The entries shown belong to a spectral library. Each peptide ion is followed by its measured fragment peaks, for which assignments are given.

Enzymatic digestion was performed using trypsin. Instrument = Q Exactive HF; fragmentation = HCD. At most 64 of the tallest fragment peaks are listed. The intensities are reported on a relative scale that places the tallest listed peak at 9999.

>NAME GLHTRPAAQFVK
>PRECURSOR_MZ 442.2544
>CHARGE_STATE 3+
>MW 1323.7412
101.0715 (917) [immonium Q]; 110.0718 (5722) [immonium H]
112.0510 (1323); 120.0812 (9999) [immonium F]
129.1026 (4987) [y1-H2O]; 130.0866 (5849) [y1-NH3]
136.0620 (3073); 136.0759 (1219)
143.1182 (7563) [a2]; 147.1130 (5908) [y1]
152.0569 (807); 171.1131 (760) [b2]
198.1116 (415); 216.0884 (1830)
235.1443 (426); 246.1818 (1431) [y2]
283.1643 (628) [b5++]; 290.1612 (1433) [b3-H2O]
308.1719 (1097) [b3]; 367.7069 (828)
372.6985 (714); 379.5493 (1931)
381.7043 (4907); 385.5529 (5795) [y10+++]
393.2498 (534) [y3]; 402.7283 (740) [b8++]
411.2408 (1345); 423.2473 (387) [y11+++]
430.5755 (857); 432.2371 (442)
446.2336 (1084); 446.2732 (693)
449.2384 (790); 452.7601 (1875)
455.2386 (3286); 457.7516 (1188) [b9-H2O++]
458.7731 (399) [y8++]; 466.7575 (6098) [b9++]
490.7747 (442); 504.7734 (905)
509.2966 (4392) [y9++]; 526.2958 (474)
531.2883 (405) [b10-H2O++]; 535.9682 (363)
540.2921 (1149) [b10++]; 568.8212 (917) [y10-H2O++]
577.8258 (4387) [y10++]; 592.3455 (389) [y5]
625.3428 (1222); 634.3445 (356)
744.4117 (467); 760.4359 (845) [y7]
762.4013 (1924); 772.4108 (1133)
804.4491 (754) [b8]; 843.4839 (520)
871.4779 (507); 881.4728 (602)
909.4696 (1432); 932.5067 (2732) [b9]
980.5417 (445); 1008.5426 (499)
1051.5836 (571) [a10]; 1079.5758 (583) [b10]
$$$$
Confidence: very strong